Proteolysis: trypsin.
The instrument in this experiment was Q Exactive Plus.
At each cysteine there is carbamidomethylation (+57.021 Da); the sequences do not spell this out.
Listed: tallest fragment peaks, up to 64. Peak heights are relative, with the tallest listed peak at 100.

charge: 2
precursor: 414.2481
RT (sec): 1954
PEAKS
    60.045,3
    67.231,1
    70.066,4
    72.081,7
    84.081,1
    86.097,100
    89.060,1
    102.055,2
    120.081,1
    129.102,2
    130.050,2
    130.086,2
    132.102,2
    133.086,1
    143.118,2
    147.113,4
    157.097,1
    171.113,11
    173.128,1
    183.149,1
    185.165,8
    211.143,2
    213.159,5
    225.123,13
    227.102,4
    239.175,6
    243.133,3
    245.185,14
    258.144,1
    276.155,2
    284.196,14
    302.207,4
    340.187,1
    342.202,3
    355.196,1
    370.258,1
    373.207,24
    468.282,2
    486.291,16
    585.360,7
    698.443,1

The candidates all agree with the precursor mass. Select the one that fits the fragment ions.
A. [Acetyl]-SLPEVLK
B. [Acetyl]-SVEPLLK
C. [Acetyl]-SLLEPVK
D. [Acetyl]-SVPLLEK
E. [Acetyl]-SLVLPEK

Candidate E: [Acetyl]-SLVLPEK.

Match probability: 99%
Interpreted peaks: 60.045 immonium S, 70.066 immonium P, 72.081 immonium V, 84.081 immonium K-NH3, 86.097 immonium L/I, 102.055 a1, 129.102 y1-H2O, 130.050 b1, 130.086 y1-NH3, 147.113 y1, 183.149 int LP-CO, 185.165 int LV-CO, 211.143 int LP, 213.159 int LV, 225.123 b2-H2O, 227.102 int PE, 243.133 b2, 258.144 y2-H2O, 276.155 y2, 340.187 int LPE, 342.202 b3, 355.196 y3-H2O, 373.207 y3, 468.282 y4-H2O, 486.291 y4, 585.360 y5, 698.443 y6